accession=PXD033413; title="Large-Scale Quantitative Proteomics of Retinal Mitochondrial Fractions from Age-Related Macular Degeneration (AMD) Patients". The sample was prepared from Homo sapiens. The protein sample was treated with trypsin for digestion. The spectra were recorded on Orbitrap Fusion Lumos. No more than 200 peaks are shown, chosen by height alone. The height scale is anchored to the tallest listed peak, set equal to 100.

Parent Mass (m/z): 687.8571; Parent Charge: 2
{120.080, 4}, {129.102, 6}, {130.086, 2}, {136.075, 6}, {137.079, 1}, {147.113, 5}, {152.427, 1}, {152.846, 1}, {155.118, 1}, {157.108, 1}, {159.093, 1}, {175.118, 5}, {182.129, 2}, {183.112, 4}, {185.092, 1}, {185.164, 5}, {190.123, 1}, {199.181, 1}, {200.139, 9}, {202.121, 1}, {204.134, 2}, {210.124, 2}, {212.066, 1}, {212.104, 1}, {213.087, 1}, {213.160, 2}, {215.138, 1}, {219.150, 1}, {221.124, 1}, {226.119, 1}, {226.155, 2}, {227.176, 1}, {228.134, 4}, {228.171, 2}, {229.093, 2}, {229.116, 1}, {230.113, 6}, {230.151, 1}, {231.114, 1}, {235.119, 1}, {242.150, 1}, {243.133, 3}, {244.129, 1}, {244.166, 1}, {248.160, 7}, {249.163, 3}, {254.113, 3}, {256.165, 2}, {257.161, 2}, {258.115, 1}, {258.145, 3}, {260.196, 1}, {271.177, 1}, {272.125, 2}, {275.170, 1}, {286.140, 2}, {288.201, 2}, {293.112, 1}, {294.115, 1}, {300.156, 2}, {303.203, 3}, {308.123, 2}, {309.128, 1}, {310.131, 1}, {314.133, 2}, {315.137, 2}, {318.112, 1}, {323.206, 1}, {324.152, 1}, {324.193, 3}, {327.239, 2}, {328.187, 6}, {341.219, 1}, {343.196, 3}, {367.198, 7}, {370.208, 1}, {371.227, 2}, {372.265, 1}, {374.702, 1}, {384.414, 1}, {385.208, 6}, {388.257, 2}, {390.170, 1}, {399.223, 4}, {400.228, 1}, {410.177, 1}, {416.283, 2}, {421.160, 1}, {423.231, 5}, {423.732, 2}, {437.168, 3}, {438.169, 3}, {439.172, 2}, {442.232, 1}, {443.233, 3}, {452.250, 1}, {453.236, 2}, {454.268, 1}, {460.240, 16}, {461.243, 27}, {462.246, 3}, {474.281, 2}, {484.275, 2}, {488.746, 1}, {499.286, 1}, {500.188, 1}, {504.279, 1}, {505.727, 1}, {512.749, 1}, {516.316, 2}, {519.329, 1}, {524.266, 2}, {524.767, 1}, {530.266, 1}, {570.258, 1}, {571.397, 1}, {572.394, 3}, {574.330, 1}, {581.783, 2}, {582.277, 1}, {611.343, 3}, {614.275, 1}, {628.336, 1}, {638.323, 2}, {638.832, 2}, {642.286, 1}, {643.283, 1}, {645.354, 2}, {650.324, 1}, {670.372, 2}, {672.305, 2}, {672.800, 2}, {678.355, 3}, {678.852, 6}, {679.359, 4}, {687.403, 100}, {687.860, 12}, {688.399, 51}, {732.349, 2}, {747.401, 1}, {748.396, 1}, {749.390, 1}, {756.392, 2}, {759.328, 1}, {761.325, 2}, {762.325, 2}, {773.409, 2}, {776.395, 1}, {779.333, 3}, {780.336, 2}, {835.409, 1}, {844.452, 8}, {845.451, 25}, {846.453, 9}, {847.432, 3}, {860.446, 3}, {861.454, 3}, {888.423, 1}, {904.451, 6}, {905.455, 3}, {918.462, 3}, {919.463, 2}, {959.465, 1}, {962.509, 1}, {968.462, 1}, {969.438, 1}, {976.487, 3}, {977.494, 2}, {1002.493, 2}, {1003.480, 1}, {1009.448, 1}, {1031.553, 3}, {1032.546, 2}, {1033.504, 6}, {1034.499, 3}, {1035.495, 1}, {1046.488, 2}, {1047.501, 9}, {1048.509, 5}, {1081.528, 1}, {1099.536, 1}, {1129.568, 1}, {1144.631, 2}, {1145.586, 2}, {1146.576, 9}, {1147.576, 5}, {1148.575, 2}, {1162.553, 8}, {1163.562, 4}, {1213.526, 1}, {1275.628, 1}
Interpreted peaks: 175.118 y_1 +R, 288.201 y_2 +I, 474.281 y_3 +W, 611.343 y_4 +H, 748.396 y_5 +H, 374.702 y_5++, 845.451 y_6 +P, 423.231 y_6++, 976.487 y_7 +M, 488.746 y_7++, 524.266 y_8++ +A, 1162.553 y_9 +D, 581.783 y_9++, 1275.628 y_10 +L, 638.323 y_10++, 213.160 b_2 +VL, 328.187 b_3 +D, 399.223 b_4 +A, 530.266 b_5 +M, 157.108 y_1-H2O, 271.177 y_2-NH3, 959.465 y_7-NH3, 185.164 a_2, 371.227 a_4, 678.852 precursor-H2O++, 687.860 precursor++, 300.156 internal LDA, 318.112 internal DAM, 159.093 immonium W, 400.228 b_4 iso1, 423.732 y_6++ iso1, 524.767 y_8++ iso1, 679.359 precursor-H2O++ iso1, 846.453 y_6 iso1, 1163.562 y_9 iso1
Candidates:
#1 VLDAMPHHWIR (almost certain)
Elemental formula: C63H95N19O14S
Calculated monoisotopic mass: 1373.7027 Da
Explained intensity: 20%
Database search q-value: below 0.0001
From protein: Diacylglycerol kinase epsilon (DGKE, P52429)
Protein's organism: Homo sapiens
Measured neutral mass: 1373.700 Da
Order not fixed by the main ion series: none
Probable co-eluting peptide: TQILAASYELHK [z=2] - 147.113 y_1, 230.113 b_2, 343.196 b_3, 776.395 y_6, 847.432 y_7, 918.462 y_8, 977.494 b_9, 1031.553 y_9, 1144.631 y_10